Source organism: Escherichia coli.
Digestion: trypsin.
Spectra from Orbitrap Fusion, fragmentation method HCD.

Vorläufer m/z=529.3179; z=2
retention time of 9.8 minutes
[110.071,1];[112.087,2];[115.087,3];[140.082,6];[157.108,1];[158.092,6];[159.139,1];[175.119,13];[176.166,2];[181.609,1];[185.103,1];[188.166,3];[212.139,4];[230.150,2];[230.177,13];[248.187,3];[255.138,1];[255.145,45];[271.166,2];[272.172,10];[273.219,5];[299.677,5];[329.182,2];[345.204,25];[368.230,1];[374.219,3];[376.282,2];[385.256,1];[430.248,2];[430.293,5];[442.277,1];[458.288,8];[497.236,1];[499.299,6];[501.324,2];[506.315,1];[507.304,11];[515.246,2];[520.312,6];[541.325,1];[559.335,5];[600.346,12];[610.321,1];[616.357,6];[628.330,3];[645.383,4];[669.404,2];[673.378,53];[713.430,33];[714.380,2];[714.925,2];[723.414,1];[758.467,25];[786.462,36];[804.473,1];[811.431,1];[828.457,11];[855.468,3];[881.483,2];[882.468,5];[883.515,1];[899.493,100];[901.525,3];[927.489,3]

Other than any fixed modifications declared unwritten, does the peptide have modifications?
Yes, report a TMT 6/10/11-plex tag on the N-terminus.

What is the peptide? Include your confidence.
[+229.1629]-DITGGLPR 99%

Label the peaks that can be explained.
b_5: 673.38
y_2-NH3: 255.15
b_6: 786.46
y_7: 713.43
a_6: 758.47
b_1: 345.20
y_1: 175.12
y_6: 600.35
y_2: 272.17
b_2: 458.29
prec-H2O++: 520.31
y_5: 499.30
b_4: 616.36
y_1-NH3: 158.09
b_3: 559.34
a_2: 430.29
a_5: 645.38
imm(R-NH3): 112.09
int(ITGG): 329.18
y_3-NH3: 368.23
y_4: 442.28
y_3: 385.26
y_1-H2O: 157.11
b_7: 883.52
b_3-H2O: 541.33

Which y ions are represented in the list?
y1, y2, y3, y4, y5, y6 and y7.

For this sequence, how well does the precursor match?
theoretical_mz=529.3138; error=+7.7 ppm.

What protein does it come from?
DNA-directed RNA polymerase subunit beta' (rpoC, P0A8T8), residues 1133 to 1140.